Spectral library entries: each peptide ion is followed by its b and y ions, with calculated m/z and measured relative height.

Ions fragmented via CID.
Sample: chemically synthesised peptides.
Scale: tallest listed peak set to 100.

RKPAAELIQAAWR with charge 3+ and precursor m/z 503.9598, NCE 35
-----
"143.1053","0.1" <b2++>
"175.1190","13.7" <y1>
"181.1028","0.9" <y2++>
"227.1503","4.5" <b4++>
"252.1399","1.6" <y4++>
"262.6688","4.0" <b5++>
"285.2033","4.3" <b2>
"316.1692","4.5" <y5++>
"327.1901","9.1" <b6++>
"361.1983","22.8" <y2>
"372.7112","12.7" <y6++>
"382.2561","3.7" <b3>
"383.7321","65.3" <b7++>
"429.2532","7.7" <y7++>
"432.2354","31.5" <y3>
"440.2742","81.1" <b8++>
"453.2932","11.0" <b4>
"503.2725","1.0" <y4>
"504.3035","0.1" <b9++>
"524.3303","6.7" <b5>
"529.2931","2.8" <y9++>
"539.8220","20.6" <b10++>
"564.8116","4.4" <y10++>
"575.3406","18.2" <b11++>
"613.3380","7.3" <y11++>
"631.3311","100.0" <y5>
"653.3729","12.6" <b6>
"668.3802","11.2" <b12++>
"677.3855","4.9" <y12++>
"744.4152","23.5" <y6>
"766.4570","21.1" <b7>
"857.4992","5.5" <y7>
"879.5411","11.8" <b8>
"986.5418","0.3" <y8>
"1007.5997","0.1" <b9>
"1057.5789","0.3" <y9>
"1128.6160","0.1" <y10>
"1149.6738","0.4" <b11>
-----

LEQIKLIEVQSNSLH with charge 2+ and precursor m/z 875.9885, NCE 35
-----
"269.1608","2.4" <y2>
"356.1928","5.8" <y3>
"371.1925","32.2" <b3>
"392.7010","0.1" <y7++>
"457.2223","1.2" <y8++>
"470.2358","7.5" <y4>
"484.2766","25.1" <b4>
"484.2948","25.1" <b8++>
"513.7643","1.6" <y9++>
"533.8290","0.1" <b9++>
"557.2678","33.7" <y5>
"612.3715","13.5" <b5>
"634.3539","7.7" <y11++>
"641.3743","1.0" <b11++>
"685.3264","34.2" <y6>
"690.8959","8.1" <y12++>
"698.3958","1.2" <b12++>
"725.4556","56.6" <b6>
"741.9117","5.8" <b13++>
"754.9252","20.9" <y13++>
"784.3948","60.8" <y7>
"798.4538","2.3" <b14++>
"819.4465","6.2" <y14++>
"838.5397","69.3" <b7>
"913.4374","96.6" <y8>
"967.5823","38.8" <b8>
"1026.5215","96.4" <y9>
"1066.6506","53.5" <b9>
"1139.6055","100.0" <y10>
"1194.7092","29.5" <b10>
"1267.7004","49.9" <y11>
"1281.7413","8.3" <b11>
"1380.7845","10.5" <y12>
"1395.7842","6.3" <b12>
"1482.8163","5.2" <b13>
"1508.8431","1.1" <y13>
"1595.9003","33.7" <b14>
"1637.8857","0.2" <y14>
-----

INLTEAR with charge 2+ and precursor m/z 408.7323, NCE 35
-----
"175.1190","2.4" <y1>
"228.1343","62.5" <b2>
"238.6268","0.5" <y4++>
"246.1561","10.6" <y2>
"295.1689","2.8" <y5++>
"341.2183","26.2" <b3>
"352.1903","2.1" <y6++>
"375.1987","25.9" <y3>
"442.2660","4.5" <b4>
"476.2463","63.9" <y4>
"571.3086","5.2" <b5>
"589.3304","100.0" <y5>
"642.3457","0.4" <b6>
"703.3734","16.8" <y6>
-----

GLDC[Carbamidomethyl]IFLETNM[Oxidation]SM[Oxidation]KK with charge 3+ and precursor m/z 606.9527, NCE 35
-----
"171.1128","0.1" <b2>
"211.6252","0.1" <y3++>
"255.1412","0.1" <y4++>
"275.2078","0.1" <y2>
"286.1397","1.5" <b3>
"385.6804","0.1" <y6++>
"422.2432","0.1" <y3>
"436.2043","0.6" <y7++>
"446.1704","1.1" <b4>
"500.7255","1.2" <y8++>
"509.2752","0.1" <y4>
"557.2676","2.1" <y9++>
"559.2545","1.7" <b5>
"630.8018","7.1" <y10++>
"656.3106","0.1" <y5>
"687.3438","8.8" <y11++>
"706.3229","0.5" <b6>
"767.3591","14.6" <y12++>
"770.3535","0.2" <y6>
"819.4069","0.4" <b7>
"824.8726","100.0" <y13++>
"836.8726","0.2" <b14++>
"871.4012","0.1" <y7>
"881.4146","0.1" <y14++>
"948.4495","0.1" <b8>
"1000.4438","0.1" <y8>
"1049.4972","0.1" <b9>
"1113.5278","0.1" <y9>
"1260.5963","0.1" <y10>
"1310.5756","0.1" <b11>
-----

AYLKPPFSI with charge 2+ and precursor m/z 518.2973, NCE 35
-----
"219.1339","7.4" <y2>
"235.1077","42.4" <b2>
"287.1734","0.1" <b5++>
"335.6998","0.4" <b6++>
"348.1918","27.7" <b3>
"366.2024","0.4" <y3>
"401.2471","3.9" <y7++>
"409.2340","1.0" <b7++>
"452.7500","14.4" <b8++>
"463.2551","0.8" <y4>
"476.2867","11.3" <b4>
"482.7787","5.1" <y8++>
"560.3079","37.1" <y5>
"573.3395","0.4" <b5>
"670.3923","1.8" <b6>
"688.4028","45.7" <y6>
"801.4869","100.0" <y7>
"817.4607","15.2" <b7>
"904.4927","12.5" <b8>
"964.5502","0.2" <y8>
-----

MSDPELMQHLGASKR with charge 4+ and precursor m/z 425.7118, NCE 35
-----
"130.7535","0.2" <y3+++>
"152.1106","0.1" <y2++>
"154.4325","0.1" <y4+++>
"173.4397","1.8" <y5+++>
"175.1190","1.7" <y1>
"211.1344","0.3" <y6+++>
"219.0798","3.6" <b2>
"231.1452","0.3" <y4++>
"256.8207","0.3" <y7+++>
"259.6559","0.2" <y5++>
"299.5069","0.2" <y8+++>
"303.2139","0.5" <y2>
"316.1979","1.8" <y6++>
"334.1067","2.7" <b3>
"343.1870","5.2" <y9+++>
"380.8817","12.3" <y10+++>
"384.7274","3.4" <y7++>
"390.2459","1.7" <y3>
"431.1595","1.1" <b4>
"448.7567","6.1" <y8++>
"456.2469","100.0" <y12+++>
"461.2831","0.9" <y4>
"494.5892","34.6" <y13+++>
"509.2428","0.8" <b14+++>
"514.2769","19.6" <y9++>
"518.3045","4.6" <y5>
"523.5999","63.1" <y14+++>
"560.2021","6.7" <b5>
"570.8190","9.9" <y10++>
"620.2784","0.5" <b11++>
"631.3886","0.6" <y6>
"635.3403","2.1" <y11++>
"655.7970","0.1" <b12++>
"673.2861","3.4" <b6>
"683.8666","17.5" <y12++>
"699.3130","0.1" <b13++>
"741.3801","0.2" <y13++>
"768.4475","0.1" <y7>
"804.3267","0.1" <b7>
"896.5061","0.1" <y8>
"932.3852","0.1" <b8>
"1140.6306","0.1" <y10>
-----

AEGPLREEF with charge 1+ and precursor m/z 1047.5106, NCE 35
-----
"295.1288","0.1" <y2>
"355.1612","0.1" <b4>
"424.1714","2.1" <y3>
"468.2453","0.9" <b5>
"580.2725","1.7" <y4>
"624.3464","4.5" <b6>
"693.3566","1.2" <y5>
"753.3890","3.8" <b7>
"790.4094","2.4" <y6>
"847.4308","100.0" <y7>
"882.4316","15.7" <b8>
"976.4734","0.6" <y8>
-----